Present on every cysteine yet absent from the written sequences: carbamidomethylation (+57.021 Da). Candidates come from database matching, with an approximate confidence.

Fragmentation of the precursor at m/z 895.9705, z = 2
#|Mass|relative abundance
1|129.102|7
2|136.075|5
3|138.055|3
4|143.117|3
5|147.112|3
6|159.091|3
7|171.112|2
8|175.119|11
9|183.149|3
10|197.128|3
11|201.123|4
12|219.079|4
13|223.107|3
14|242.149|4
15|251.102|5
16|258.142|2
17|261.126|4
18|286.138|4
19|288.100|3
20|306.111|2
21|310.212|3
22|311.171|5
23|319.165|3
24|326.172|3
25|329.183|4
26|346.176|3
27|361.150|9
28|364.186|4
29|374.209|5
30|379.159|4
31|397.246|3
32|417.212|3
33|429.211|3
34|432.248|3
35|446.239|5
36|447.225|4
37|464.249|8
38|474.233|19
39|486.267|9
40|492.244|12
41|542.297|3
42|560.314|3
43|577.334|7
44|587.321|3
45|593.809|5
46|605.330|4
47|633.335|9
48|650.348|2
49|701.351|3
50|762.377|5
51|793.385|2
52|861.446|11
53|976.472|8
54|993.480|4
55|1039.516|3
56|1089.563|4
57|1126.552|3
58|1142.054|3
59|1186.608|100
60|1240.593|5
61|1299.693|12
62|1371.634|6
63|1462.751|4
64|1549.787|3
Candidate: AGISYLPIDVEFPVDR
Estimated confidence: secure
Mods: none
Molecular formula: C83H127N19O25
Monoisotopic mass: 1789.9251 Da
Precursor mass error: +0.8 ppm
Share of listed intensity explained: 73%
Bond coverage: 11 of 15
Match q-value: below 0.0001
From protein: Ebony (100679908, A0A7M7GEG5)
Protein positions: 99-114
Precursor neutral mass: 1789.926 Da
Stretches of unproven order: A1-I3, P13-D15
Matched peaks: 136.075 is Y immonium, 143.117 is int GI-CO, 171.112 is int GI, 175.119 is y1, 197.128 is int PV, 201.123 is int IS, 223.107 is int SY-CO, 242.149 is b3, 251.102 is int SY, 258.142 is int GIS, 311.171 is b4-H2O, 326.172 is int PID, 329.183 is b4, 346.176 is int ISY-H2O, 364.186 is int ISY, 374.209 is int YLP, 464.249 is a5, 474.233 is b5-H2O, 486.267 is y4, 492.244 is b5, 577.334 is a6, 587.321 is b6-H2O, 593.809 is y10^2, 605.330 is b6, 633.335 is y5, 650.348 is y11^2, 701.351 is int PIDVEF, 762.377 is y6, 861.446 is y7, 976.472 is y8, 1089.563 is y9, 1186.608 is y10, 1299.693 is y11, 1462.751 is y12, 1549.787 is y13

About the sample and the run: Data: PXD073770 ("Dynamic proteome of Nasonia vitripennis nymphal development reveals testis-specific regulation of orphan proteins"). Organism(s): Nasonia vitripennis. The digesting enzyme was trypsin. Acquisition instrument: Q Exactive HF.